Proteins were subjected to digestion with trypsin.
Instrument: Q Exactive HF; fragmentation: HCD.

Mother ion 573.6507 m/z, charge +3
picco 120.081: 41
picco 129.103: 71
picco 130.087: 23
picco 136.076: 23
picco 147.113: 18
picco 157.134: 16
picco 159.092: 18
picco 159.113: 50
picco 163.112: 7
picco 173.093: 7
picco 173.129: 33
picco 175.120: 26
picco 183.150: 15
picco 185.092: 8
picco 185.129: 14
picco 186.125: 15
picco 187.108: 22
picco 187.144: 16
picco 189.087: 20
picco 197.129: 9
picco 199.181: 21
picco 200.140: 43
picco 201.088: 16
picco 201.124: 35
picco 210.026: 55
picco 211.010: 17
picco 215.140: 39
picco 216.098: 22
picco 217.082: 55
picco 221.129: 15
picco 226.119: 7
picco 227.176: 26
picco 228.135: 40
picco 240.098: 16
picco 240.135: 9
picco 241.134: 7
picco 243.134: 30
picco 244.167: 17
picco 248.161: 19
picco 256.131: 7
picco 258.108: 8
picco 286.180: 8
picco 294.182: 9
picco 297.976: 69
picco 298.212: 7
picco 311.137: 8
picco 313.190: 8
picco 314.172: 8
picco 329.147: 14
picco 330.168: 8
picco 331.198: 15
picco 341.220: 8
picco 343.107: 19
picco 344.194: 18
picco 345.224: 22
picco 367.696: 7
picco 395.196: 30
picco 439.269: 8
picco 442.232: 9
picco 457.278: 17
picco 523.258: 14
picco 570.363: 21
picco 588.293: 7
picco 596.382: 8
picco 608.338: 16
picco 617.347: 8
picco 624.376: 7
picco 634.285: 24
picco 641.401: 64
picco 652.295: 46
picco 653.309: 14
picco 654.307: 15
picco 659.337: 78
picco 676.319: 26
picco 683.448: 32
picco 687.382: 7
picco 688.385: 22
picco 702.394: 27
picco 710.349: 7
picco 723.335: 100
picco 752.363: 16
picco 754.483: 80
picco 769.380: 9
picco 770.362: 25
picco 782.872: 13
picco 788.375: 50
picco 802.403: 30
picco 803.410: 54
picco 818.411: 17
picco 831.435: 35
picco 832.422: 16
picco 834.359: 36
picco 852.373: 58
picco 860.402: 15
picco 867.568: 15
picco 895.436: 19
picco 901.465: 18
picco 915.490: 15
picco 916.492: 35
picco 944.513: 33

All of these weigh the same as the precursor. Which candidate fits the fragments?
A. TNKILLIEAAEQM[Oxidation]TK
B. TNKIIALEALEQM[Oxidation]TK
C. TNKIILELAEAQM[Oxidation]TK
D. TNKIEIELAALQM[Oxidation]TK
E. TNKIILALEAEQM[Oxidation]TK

E, TNKIILALEAEQM[Oxidation]TK.

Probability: 0.99
Identified fragments: 129.10 = y1-H2O+, 130.09 = y1-NH3+, 147.11 = y1+, 216.10 = b2+, 248.16 = y2+, 298.21 = ILA internal, 311.14 = AEQ-H2O internal, 314.17 = ALE internal, 329.15 = AEQ internal, 331.20 = y3-CH4SO+, 344.19 = b3+, 395.20 = y3+, 439.27 = b4-H2O+, 457.28 = b4+, 523.26 = y4+, 570.36 = b5+, 634.29 = y5-H2O+, 652.30 = y5+, 659.34 = y6-CH4SO+, 683.45 = b6+, 688.39 = y12++, 723.34 = y6+, 754.48 = b7+, 788.38 = y7-CH4SO+, 852.37 = y7+, 867.57 = b8+, 901.47 = y8-CH4SO+